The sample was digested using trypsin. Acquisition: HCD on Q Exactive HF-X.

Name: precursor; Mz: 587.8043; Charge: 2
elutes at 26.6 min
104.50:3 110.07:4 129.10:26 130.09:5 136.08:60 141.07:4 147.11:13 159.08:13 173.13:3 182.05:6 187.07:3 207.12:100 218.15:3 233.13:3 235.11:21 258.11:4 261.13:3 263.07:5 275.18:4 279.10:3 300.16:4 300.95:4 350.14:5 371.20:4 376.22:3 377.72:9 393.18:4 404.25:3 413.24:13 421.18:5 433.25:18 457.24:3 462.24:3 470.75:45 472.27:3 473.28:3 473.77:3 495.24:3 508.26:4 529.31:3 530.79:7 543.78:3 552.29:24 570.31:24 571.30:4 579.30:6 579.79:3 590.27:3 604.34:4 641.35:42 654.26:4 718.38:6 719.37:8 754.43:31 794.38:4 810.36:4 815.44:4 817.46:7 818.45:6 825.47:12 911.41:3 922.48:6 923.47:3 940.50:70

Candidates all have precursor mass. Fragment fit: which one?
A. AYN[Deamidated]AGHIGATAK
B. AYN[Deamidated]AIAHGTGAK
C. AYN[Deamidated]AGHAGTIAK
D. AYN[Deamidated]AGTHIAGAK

AYN[Deamidated]AIAHGTGAK (B).

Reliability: firm, 99%
Explained peaks:
a2: 207.12
y10: 940.50
imm. Y: 136.08
y10++: 470.75
y7: 641.35
y8: 754.43
y1-H2O: 129.10
y6: 570.31
y11++: 552.29
b2: 235.11
y5: 433.25
y9++: 413.24
internal GT: 159.08
y1: 147.11
y9: 825.47
y8++: 377.72
y10-H2O: 922.48
b3: 350.14
b4: 421.18
y1-NH3: 130.09
internal N[Deamidated]AIA: 371.20
imm. H: 110.07
a4: 393.18
y3: 275.18
internal N[Deamidated]AI: 300.16
internal GT-H2O: 141.07
y10-NH3++: 462.24
internal N[Deamidated]A: 187.07
internal YN[Deamidated]: 279.10
y10-NH3: 923.47
y2: 218.15
y4: 376.22
y11-NH3++: 543.78